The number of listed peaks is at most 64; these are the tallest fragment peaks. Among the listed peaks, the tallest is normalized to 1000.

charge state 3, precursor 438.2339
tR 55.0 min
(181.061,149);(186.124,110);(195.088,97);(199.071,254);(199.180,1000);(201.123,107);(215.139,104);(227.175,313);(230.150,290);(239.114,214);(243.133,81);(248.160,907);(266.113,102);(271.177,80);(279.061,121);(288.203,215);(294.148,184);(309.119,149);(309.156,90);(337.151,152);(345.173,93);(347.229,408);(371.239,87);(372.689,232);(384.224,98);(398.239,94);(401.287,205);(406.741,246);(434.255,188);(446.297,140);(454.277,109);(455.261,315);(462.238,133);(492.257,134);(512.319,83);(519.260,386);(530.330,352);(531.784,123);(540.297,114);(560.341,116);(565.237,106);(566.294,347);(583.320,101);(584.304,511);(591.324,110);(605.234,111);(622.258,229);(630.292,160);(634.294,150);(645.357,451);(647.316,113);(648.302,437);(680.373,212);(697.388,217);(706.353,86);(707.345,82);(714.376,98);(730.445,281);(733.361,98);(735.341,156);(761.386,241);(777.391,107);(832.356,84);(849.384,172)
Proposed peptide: ESQTHGLNVVTK
Confidence in the match: 99%
Next best: none in contention
Molecular formula: C55H93N17O20
Calculated monoisotopic mass: 1311.6783 Da
Precursor error: +1.2 ppm
Bonds covered: 6 of 11
Protein: non-specific serine/threonine protein kinase (CT1526, Q8KC98)
Protein positions: 481-492
Organism: Chlorobaculum tepidum
Stretches of unproven order: E1-T4, G6-L7, T11-K12
Ions assigned: 248.160: y2, 347.229: y3, 230.150: y2-H2O, 730.445: y7, 199.071: b2-H2O, 622.258: b6-H2O, 434.255: y8++, 849.384: b8-H2O, 735.341: b7-H2O, 446.297: y4, 560.341: y5, 540.297: y10-NH3++, 565.237: b5-H2O, 215.139: y4-NH3++, 583.320: y11-H2O++, 384.224: internal-GLNV
Likely also present: ILEGPAM[Oxidation]K, charge 2, m/z 437.74; its peaks: 227.175: b2, 294.148: y2, 462.238: y4, 519.260: y5, 648.302: y6, 761.386: y7

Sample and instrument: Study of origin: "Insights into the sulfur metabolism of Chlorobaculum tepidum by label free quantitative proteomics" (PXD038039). In terms of species, the sample is from Chlorobaculum tepidum TLS. The proteins had been digested by trypsin. Precursors were fragmented using HCD.